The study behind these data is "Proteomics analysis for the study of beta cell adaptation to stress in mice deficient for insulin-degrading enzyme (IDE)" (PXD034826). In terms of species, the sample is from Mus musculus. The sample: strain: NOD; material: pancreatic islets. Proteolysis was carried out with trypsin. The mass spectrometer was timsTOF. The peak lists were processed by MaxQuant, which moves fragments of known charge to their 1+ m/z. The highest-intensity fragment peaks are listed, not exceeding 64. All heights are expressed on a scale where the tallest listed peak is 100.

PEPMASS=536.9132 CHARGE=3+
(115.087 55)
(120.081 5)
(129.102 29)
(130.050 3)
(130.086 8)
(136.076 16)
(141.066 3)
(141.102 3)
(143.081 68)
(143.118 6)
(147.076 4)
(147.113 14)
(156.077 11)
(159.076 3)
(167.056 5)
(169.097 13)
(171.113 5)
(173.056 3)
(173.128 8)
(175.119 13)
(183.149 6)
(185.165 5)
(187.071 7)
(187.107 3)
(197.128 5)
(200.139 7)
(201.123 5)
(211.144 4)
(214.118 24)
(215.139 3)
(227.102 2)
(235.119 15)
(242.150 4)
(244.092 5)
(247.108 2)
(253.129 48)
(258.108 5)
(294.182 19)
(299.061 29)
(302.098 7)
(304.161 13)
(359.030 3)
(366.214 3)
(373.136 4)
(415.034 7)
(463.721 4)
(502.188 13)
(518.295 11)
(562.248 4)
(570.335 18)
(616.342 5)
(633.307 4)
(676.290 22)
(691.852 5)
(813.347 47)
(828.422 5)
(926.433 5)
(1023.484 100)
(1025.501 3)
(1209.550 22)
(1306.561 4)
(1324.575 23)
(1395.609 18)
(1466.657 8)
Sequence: AAAADGEPLHNEEER, high
Mods: none
Formula: C65H101N21O27
Monoisotopic mass: 1607.7176 Da
Backbone bonds with an ion: 11 of 14
Species: Mus musculus
Neutral mass: 1607.718 Da
Order not fixed by the main ion series: G6-E7
Peak annotations: {"a_2": 115.087, "b_2": 143.081, "int AD-28": 159.076, "int DG": 173.056, "y_1": 175.119, "int PL-28": 183.149, "int AD": 187.071, "int PL": 211.144, "b_3": 214.118, "int EP": 227.102, "int NE": 244.092, "int AAD": 258.108, "int DGE": 302.098, "y_2": 304.161, "int NEE": 373.136, "y_7^2": 463.721, "y_4": 562.248, "y_5": 676.290, "y_6": 813.347, "y_7": 926.433, "y_8": 1023.484, "y_10": 1209.550, "y_11-18": 1306.561, "y_11": 1324.575, "y_12": 1395.609, "y_13": 1466.657}